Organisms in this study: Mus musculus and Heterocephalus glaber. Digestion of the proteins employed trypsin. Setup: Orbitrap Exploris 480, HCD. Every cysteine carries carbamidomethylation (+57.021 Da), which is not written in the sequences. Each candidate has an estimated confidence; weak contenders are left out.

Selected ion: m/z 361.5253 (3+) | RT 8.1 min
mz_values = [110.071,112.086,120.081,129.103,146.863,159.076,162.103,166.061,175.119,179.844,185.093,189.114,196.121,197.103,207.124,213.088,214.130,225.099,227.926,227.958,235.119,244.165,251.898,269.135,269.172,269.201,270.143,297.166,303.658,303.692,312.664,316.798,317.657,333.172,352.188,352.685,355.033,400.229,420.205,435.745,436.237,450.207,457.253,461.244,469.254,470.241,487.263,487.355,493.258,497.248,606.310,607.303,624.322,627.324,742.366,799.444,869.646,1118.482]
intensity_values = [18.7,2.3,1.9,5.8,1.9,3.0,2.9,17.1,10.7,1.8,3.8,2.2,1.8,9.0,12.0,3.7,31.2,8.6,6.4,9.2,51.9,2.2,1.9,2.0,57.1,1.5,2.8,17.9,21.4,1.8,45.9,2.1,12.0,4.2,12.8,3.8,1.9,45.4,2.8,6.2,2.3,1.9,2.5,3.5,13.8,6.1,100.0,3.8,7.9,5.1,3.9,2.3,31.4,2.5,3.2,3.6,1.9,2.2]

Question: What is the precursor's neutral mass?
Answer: The expression (m/z − 1.00728) × 3 evaluates to 1081.554 Da.

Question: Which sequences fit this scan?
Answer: {"PDAPSRQSPK": "secure"}

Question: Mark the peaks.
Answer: y2 244.165, y7 799.444, y7++ 400.229, y8++ 435.745, y9++ 493.258, b2 213.088, b6++ 312.664, b8++ 420.205, y1-H2O 129.103, b6-H2O++ 303.658, a2 185.093, internal PSRQ 469.254, R-NH3 immonium 112.086

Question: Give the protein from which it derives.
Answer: Phosphatidylethanolamine-binding protein 1 (GW7_13176, G5C7I8, Heterocephalus glaber), residues 71 to 80; the same sequence is also encoded elsewhere (other genes: 1).

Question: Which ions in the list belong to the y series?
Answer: y2, y7, y8 and y9.

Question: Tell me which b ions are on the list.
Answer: b2, b6 and b8.

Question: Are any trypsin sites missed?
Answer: The missed-cleavage count is 1, with no cut after R6.